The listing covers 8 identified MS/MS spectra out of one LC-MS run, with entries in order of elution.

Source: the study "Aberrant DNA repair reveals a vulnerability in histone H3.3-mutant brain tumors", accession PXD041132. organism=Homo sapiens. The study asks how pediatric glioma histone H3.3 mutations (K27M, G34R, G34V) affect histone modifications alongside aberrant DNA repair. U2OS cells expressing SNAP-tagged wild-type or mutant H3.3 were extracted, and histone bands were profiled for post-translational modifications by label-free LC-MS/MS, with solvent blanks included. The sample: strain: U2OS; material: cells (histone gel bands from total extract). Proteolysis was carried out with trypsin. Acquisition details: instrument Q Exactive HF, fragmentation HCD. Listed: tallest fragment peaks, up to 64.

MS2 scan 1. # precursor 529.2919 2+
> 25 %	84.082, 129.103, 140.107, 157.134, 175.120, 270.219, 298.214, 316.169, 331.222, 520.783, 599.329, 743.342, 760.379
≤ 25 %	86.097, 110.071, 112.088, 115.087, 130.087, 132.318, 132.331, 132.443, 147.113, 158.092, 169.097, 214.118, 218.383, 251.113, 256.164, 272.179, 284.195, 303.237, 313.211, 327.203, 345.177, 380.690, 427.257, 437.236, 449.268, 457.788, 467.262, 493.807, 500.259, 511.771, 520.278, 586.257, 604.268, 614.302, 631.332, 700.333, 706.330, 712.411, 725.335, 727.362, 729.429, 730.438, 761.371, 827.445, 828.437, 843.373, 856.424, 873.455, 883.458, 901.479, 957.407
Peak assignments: L/I immonium = 86.097, R-17 immonium = 112.088, a1 = 157.134, y1-17 = 158.092, y1 = 175.120, a2 = 270.219, b2 = 298.214, y2-18 = 313.211, y6(2+) = 316.169, y2 = 331.222, y7(2+) = 380.690, b3 = 427.257, y8(2+) = 437.236, y4-17 = 500.259, parent-17(2+) = 520.783, y6-17 = 614.302, y6 = 631.332, b7 = 727.362, y7-17 = 743.342, y7 = 760.379, y8-17 = 856.424, y8 = 873.455, b8 = 883.458
Putative peptide: K(prop)LEGGGERR
Estimated confidence: probable, 85%
Calculated mass: 1056.5676 Da
Precursor error: +1.6 ppm
Order taken from the database: G4-E7

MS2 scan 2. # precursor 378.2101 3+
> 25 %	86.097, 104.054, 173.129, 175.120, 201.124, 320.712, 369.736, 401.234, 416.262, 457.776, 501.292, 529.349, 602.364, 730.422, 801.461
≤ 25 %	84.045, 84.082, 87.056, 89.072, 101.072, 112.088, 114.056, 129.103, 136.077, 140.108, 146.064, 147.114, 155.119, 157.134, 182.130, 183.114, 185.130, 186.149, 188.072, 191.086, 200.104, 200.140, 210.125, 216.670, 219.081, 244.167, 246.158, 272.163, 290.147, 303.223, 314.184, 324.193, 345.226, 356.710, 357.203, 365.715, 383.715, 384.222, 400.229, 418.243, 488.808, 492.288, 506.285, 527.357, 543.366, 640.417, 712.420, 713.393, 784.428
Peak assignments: Q-17 immonium = 84.045, K-17 immonium = 84.082, L/I immonium = 86.097, Q immonium = 101.072, M immonium = 104.054, R-17 immonium = 112.088, int. LA-28 = 157.134, int. SL-28 = 173.129, y1 = 175.120, int. SL-18 = 183.114, int. LA = 185.130, a2 = 191.086, int. AQ = 200.104, int. SL = 201.124, b2 = 219.081, int. SLA = 272.163, y2 = 290.147, y5-18(2+) = 356.710, y5-17(2+) = 357.203, y5(2+) = 365.715, y3-18 = 400.229, y6(2+) = 401.234, y3 = 418.243, y7(2+) = 457.776, y8-18(2+) = 492.288, y8(2+) = 501.292, y4 = 602.364, y5-18 = 712.420, y5-17 = 713.393, y5 = 730.422, y6-17 = 784.428, y6 = 801.461
Putative peptide: MSLAQK(prop)KDR
Estimated confidence: probable, 90%
Calculated mass: 1131.6070 Da
Precursor error: +1.3 ppm
Order taken from the database: none

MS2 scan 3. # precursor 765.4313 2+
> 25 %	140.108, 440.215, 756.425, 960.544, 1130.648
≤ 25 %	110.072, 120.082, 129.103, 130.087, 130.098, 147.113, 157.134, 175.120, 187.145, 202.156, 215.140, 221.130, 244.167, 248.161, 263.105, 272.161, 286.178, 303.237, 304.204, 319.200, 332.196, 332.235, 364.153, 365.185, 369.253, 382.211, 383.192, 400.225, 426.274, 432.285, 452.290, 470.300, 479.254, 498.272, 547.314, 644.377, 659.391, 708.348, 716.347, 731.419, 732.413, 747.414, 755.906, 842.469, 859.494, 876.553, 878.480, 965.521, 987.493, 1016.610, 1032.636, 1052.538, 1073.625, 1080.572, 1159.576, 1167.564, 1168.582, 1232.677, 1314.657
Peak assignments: y1-18 = 129.103, y1-17 = 130.087, y1 = 147.113, y2 = 248.161, int. GLT = 272.161, int. LAT = 286.178, y3 = 319.200, b3-18 = 382.211, b3-17 = 383.192, b3 = 400.225, y4 = 432.285, b4-17 = 440.215, y5 = 547.314, parent-18(2+) = 756.425, y7-17 = 842.469, y7 = 859.494, y8 = 960.544, y9 = 1073.625, b9-18 = 1080.572, y10 = 1130.648
Putative peptide: QSK(prop)GLTQK(prop)DLATK
Estimated confidence: probable, 90%
Calculated mass: 1528.8461 Da
Precursor error: +1.3 ppm
Order taken from the database: Q1-K3, Q7-K8

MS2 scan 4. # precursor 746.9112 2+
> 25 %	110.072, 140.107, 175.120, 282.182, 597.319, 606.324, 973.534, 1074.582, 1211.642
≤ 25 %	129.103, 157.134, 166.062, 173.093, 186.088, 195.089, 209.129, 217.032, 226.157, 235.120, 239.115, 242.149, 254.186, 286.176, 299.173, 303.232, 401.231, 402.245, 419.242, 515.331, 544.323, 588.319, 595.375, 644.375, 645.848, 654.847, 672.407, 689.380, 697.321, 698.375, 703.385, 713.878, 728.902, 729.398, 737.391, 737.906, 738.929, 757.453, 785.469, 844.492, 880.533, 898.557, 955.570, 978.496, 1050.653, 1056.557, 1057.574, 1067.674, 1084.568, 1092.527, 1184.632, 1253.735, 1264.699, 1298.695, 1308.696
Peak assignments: H immonium = 110.072, a1 = 157.134, y1 = 175.120, int. PH = 235.120, int. HT = 239.115, int. LQ = 242.149, a2 = 254.186, b2 = 282.182, b3-18 = 401.231, y3 = 402.245, b3 = 419.242, y4 = 515.331, y10-18(2+) = 597.319, y10(2+) = 606.324, y5 = 644.375, y11-18(2+) = 645.848, y11(2+) = 654.847, parent-18(2+) = 737.906, y6 = 757.453, y7 = 844.492, y8 = 973.534, b8 = 978.496, y9 = 1074.582, y10 = 1211.642, y11 = 1308.696
Putative peptide: K(prop)PHTESLELQVR
Estimated confidence: probable, 90%
Calculated mass: 1491.8045 Da
Precursor error: +2.2 ppm
Order taken from the database: Q10-V11

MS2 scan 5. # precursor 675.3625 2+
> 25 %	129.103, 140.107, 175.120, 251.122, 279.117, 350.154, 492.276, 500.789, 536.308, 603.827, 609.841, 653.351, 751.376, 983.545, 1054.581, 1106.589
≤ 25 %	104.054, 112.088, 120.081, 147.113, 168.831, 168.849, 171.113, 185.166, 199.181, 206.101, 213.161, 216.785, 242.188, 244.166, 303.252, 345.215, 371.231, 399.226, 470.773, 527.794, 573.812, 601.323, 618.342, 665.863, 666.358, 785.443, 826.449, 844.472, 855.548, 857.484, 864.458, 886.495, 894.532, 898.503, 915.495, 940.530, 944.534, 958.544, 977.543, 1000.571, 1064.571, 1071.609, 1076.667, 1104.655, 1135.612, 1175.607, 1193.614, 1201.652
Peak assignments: M immonium = 104.054, R-17 immonium = 112.088, F immonium = 120.081, y1 = 175.120, a2 = 251.122, b2 = 279.117, b3 = 350.154, y7-17(2+) = 492.276, y7(2+) = 500.789, y8-17(2+) = 527.794, y8(2+) = 536.308, y4-17 = 601.323, y9(2+) = 609.841, y4 = 618.342, parent-18(2+) = 666.358, y5-17 = 785.443, y6-17 = 886.495, y7-17 = 983.545, y7 = 1000.571, y8-17 = 1054.581, y8 = 1071.609, b9 = 1175.607, y9-17 = 1201.652
Putative peptide: MFAPTK(prop)TWRR
Estimated confidence: probable, 90%
Calculated mass: 1348.7074 Da
Precursor error: +2.2 ppm
Order taken from the database: P4-K6, T7-R9

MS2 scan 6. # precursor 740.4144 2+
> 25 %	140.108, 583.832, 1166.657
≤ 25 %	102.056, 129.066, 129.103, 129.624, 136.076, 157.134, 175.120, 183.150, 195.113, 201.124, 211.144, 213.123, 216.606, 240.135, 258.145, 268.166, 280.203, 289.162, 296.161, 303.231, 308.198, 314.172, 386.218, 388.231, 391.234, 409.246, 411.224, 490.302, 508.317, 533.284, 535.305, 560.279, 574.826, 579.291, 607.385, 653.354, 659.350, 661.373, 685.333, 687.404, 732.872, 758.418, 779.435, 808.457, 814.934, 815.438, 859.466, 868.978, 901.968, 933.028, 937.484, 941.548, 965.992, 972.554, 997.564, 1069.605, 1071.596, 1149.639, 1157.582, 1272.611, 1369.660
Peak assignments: a1 = 102.056, y1 = 175.120, int. PI-28 = 183.150, int. PP = 195.113, int. TV = 201.124, int. PI = 211.144, y3 = 289.162, b2-18 = 296.161, int. PPI = 308.198, b2 = 314.172, y4 = 388.231, int. PPIT = 409.246, b3 = 411.224, int. PPITV = 508.317, y11(2+) = 535.305, y6 = 560.279, y12-18(2+) = 574.826, y12(2+) = 583.832, int. PPITVV = 607.385, b13(2+) = 653.354, y7 = 659.350, y8 = 758.418, y9 = 859.466, y10 = 972.554, y11 = 1069.605, y12-17 = 1149.639, y12 = 1166.657
Putative peptide: EK(prop)PPITVVGDVGGR
Estimated confidence: probable, 90%
Calculated mass: 1478.8093 Da
Precursor error: +3.3 ppm
Order taken from the database: E1-K2, G9-D10

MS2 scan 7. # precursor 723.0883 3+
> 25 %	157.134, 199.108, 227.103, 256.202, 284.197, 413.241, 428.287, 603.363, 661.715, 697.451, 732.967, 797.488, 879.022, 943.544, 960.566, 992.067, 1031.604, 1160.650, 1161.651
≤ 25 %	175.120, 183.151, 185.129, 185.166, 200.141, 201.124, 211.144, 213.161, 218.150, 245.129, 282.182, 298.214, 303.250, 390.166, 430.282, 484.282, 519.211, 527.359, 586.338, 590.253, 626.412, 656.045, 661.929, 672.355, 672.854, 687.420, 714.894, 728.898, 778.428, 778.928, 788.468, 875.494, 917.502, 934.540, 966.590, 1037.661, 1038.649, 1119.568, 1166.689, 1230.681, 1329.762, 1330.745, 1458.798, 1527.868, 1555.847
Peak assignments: a2 = 157.134, b2 = 185.129, y2-18 = 200.141, y2-17 = 201.124, y2 = 218.150, b3 = 282.182, int. PEY = 390.166, y4 = 428.287, int. PEYE = 519.211, y5 = 527.359, y11(2+) = 626.412, y18(3+) = 661.715, y12(2+) = 661.929, y14(2+) = 732.967, y15(2+) = 797.488, y16(2+) = 879.022, y17-18(2+) = 934.540, y17(2+) = 943.544, y18(2+) = 992.067
Putative peptide: LAPEYEAAATRLK(prop)GIVPLAK
Estimated confidence: probable, 85%
Calculated mass: 2166.2412 Da
Precursor error: +0.8 ppm
Order taken from the database: L1-A2, T10-I15, P17-L18, A19-K20

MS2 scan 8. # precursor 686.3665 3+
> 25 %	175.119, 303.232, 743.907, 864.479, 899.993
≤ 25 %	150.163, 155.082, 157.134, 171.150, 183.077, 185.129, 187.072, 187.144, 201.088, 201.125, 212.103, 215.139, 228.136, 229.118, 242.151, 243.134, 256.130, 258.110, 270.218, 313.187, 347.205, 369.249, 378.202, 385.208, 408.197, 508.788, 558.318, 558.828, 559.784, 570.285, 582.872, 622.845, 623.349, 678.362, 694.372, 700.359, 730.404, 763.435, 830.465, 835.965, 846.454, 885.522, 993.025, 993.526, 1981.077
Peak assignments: int. AL-28 = 157.134, y1 = 175.119, int. EA-18 = 183.077, int. AL = 185.129, int. GE = 187.072, int. EA = 201.088, int. EV-28 = 201.125, int. LE-28 = 215.139, int. EV = 229.118, int. GK(prop) = 242.151, int. LE = 243.134, b3 = 258.110, int. AGK(prop) = 313.187, y8(2+) = 508.788, y9(2+) = 558.318, b6 = 570.285, y10(2+) = 622.845, y10(2+) isotope = 623.349, y11-18(2+) = 678.362, y12(2+) = 743.907, y13(2+) = 835.965, y14(2+) = 864.479, y7 = 885.522, y15(2+) = 899.993, y17(2+) = 993.025, y17(2+) isotope = 993.526
Putative peptide: AGEAGK(prop)LEEVMQELRALR via the M+1 peak
Estimated confidence: probable, 90%
Calculated mass: 2055.0783 Da
Order taken from the database: G2-E3, L7-E8, Q12-L17